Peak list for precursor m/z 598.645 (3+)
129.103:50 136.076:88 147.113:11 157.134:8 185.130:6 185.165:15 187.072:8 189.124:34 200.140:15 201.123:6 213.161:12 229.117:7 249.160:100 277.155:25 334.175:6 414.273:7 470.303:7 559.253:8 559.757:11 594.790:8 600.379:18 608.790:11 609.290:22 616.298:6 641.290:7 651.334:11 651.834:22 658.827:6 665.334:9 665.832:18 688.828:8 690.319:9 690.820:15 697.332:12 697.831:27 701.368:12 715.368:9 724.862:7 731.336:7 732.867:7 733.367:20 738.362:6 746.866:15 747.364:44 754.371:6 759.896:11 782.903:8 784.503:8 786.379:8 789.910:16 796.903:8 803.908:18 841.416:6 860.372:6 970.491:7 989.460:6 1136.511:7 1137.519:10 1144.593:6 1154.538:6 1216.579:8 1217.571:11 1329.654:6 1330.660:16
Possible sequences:
* LYGEAKSEEEKEVIVA (90%)
Mods: none
Formula: C79H128N18O29
Calculated mass: 1792.9095 Da
Explained intensity: 35%
Backbone bonds with an ion: 6 of 15
Species: Methanococcus maripaludis
Precursor neutral mass: 1792.913 Da
Order not shown by the fragments: L1-Y2, E4-E10, K11-E12, V15-A16
Fragment matches:
136.076,imm(Y)
189.124,y2
249.160,a2
277.155,b2
334.175,b3
559.757,b10-H2O²⁺
688.828,b12-NH3²⁺
697.332,b12²⁺
738.362,b13-NH3²⁺
746.866,b13²⁺
989.460,b9-H2O
1136.511,b10
1137.519,b10+i

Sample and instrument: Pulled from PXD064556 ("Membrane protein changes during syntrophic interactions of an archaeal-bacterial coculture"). Species listed for the study: Nitratidesulfovibrio vulgaris str. Hildenborough and Methanococcus maripaludis S2. Proteins were cut into peptides with trypsin. The instrument in this experiment was Orbitrap Exploris 480; ions were fragmented by HCD.